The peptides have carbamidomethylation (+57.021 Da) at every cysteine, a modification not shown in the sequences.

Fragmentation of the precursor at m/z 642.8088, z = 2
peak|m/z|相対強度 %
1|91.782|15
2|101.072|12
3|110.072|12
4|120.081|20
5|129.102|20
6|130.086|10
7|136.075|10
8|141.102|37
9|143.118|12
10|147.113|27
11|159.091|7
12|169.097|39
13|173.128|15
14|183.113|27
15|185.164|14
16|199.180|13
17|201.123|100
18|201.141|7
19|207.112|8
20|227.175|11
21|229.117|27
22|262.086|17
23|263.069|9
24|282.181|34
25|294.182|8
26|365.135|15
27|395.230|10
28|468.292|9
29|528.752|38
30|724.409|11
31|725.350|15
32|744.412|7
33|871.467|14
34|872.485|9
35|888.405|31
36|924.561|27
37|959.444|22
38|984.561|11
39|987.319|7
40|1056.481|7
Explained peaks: [(147.113, "y1"), (294.182, "y2"), (395.230, "y3"), (725.350, "y6"), (888.405, "y7"), (959.444, "y8"), (1056.481, "y9"), (528.752, "y9++"), (229.117, "b2"), (129.102, "y1-H2O"), (130.086, "y1-NH3"), (201.123, "a2"), (141.102, "internal-PA-CO"), (169.097, "internal-PA"), (282.181, "internal-IPA"), (101.072, "Q immonium"), (120.081, "F immonium"), (136.075, "Y immonium")]
Leading candidate: DIPAYSQDTFK (prob. 99%)
Formula: C58H85N13O20
Monoisotopic mass: 1283.6034 Da
Mass error: -0.3 ppm
Matched intensity: 63%
Backbone bonds with an ion: 7 of 10
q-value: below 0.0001
Source protein: Dolichyl-diphosphooligosaccharide--protein glycosyltransferase subunit 1 (Rpn1, Q91YQ5)
Position in protein: 206-216
Species: Mus musculus
Precursor neutral mass: 1283.603 Da
Order taken from the database: D1-I2, S6-D8

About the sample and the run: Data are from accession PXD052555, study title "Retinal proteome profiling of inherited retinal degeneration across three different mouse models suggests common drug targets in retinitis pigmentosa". organism=Mus musculus. Cleaved with trypsin. The fragmentation method was HCD, and the measurements were made on Q Exactive.